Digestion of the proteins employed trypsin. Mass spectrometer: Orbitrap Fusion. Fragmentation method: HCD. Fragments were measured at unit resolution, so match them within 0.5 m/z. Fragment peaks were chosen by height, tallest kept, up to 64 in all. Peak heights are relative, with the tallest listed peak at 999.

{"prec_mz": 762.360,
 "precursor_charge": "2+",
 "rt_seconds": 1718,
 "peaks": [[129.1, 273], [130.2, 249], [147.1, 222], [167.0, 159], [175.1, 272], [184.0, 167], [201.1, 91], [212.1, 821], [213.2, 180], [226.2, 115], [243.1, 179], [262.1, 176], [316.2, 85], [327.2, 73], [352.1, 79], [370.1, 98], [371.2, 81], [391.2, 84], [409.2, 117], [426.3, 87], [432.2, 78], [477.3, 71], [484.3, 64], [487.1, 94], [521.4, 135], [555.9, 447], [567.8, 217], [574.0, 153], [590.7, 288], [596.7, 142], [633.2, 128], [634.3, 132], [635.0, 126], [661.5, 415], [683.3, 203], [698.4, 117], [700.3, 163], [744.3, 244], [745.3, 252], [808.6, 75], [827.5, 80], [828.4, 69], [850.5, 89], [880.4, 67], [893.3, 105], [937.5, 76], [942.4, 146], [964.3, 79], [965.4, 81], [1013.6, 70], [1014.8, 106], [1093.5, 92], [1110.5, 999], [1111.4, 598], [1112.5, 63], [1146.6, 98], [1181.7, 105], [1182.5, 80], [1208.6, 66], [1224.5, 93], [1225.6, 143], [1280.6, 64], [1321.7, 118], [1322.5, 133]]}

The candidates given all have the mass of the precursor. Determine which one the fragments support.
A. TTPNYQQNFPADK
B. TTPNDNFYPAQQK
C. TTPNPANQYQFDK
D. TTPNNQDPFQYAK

TTPNPANQYQFDK, choice C. Per candidate, the matched b and y ions number 7 for A, 6 for B, 12 for C and 6 for D.

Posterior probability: 99%
Assigned peaks: 129.1 y1-H2O, 147.1 y1, 175.1 a2, 262.1 y2, 391.2 y3-H2O, 409.2 y3, 555.9 y9^2, 661.5 y11^2, 683.3 y5-NH3, 700.3 y5, 942.4 y7, 1013.6 y8, 1093.5 y9-NH3, 1110.5 y9, 1111.4 y9 isotope, 1224.5 y10, 1321.7 y11